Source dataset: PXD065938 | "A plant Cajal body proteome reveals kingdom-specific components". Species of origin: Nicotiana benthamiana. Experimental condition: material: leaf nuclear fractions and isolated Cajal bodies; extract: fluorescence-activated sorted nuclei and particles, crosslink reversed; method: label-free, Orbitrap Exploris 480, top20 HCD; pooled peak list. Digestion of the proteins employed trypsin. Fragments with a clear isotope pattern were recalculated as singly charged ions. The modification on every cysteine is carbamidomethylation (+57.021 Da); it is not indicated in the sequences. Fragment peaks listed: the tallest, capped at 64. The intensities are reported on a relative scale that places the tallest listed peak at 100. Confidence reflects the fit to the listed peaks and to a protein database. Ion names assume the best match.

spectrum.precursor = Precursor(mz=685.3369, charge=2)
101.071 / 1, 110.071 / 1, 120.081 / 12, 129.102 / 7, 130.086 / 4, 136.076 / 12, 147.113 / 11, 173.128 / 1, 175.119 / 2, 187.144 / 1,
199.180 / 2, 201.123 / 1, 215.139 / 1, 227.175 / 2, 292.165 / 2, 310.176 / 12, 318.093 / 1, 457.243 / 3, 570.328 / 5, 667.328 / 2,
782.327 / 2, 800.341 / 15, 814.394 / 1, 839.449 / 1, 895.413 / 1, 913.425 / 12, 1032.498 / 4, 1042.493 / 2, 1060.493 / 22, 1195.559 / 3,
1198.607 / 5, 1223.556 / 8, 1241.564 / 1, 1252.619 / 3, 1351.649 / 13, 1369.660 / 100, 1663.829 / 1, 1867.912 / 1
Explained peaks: 120.081 immonium F | 129.102 y1-H2O+ | 130.086 y1-NH3+ | 136.076 immonium Y | 147.113 y1+ | 292.165 y2-H2O+ | 310.176 y2+ | 457.243 y3+ | 570.328 y4+ | 782.327 b6-H2O+ | 800.341 b6+ | 814.394 y6+ | 895.413 b7-H2O+ | 913.425 b7+ | 1032.498 a8+ | 1060.493 b8+ | 1195.559 a9+ | 1198.607 y9+ | 1223.556 b9+ | 1369.660 p+
Best candidate: (ac)-EREVEDLFYK (prob. 80%)
Precursor neutral mass: 1368.659 Da